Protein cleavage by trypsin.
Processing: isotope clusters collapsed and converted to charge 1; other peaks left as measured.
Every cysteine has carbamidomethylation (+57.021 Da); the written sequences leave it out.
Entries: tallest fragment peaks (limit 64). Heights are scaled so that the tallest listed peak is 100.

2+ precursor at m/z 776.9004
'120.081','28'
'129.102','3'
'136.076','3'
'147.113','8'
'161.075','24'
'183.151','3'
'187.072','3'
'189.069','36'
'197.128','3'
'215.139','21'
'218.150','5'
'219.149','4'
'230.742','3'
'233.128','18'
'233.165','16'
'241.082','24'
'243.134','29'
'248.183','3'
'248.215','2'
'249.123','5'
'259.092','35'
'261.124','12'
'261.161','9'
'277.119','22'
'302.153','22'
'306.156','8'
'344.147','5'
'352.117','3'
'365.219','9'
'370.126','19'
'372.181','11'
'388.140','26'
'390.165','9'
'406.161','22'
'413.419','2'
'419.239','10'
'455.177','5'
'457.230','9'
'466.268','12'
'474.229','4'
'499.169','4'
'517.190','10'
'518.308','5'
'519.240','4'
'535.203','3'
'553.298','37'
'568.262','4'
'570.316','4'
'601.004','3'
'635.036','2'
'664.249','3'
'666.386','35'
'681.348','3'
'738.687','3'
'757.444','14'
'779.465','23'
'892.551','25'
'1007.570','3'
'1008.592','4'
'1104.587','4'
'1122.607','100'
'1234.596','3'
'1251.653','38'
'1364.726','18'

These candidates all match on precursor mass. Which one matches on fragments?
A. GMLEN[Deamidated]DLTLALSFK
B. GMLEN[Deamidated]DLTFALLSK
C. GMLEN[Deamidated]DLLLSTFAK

C fits best.

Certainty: 99%
Fragment matches: 1122.607: y10 | 1251.653: y11 | 553.298: y5 | 189.069: b2 | 666.386: y6 | 243.134: int(LE) | 120.081: imm F | 892.551: y8 | 161.075: a2 | 779.465: y7 | 302.153: b3 | 215.139: int(LE-CO) | 1364.726: y12 | 466.268: y4 | 457.230: int(N[Deamidated]DLL) | 365.219: y3 | 147.113: y1 | 344.147: int(N[Deamidated]DL) | 218.150: y2 | 249.123: int(TF) | 1104.587: y10-H2O | 1007.570: y9 | 129.102: y1-H2O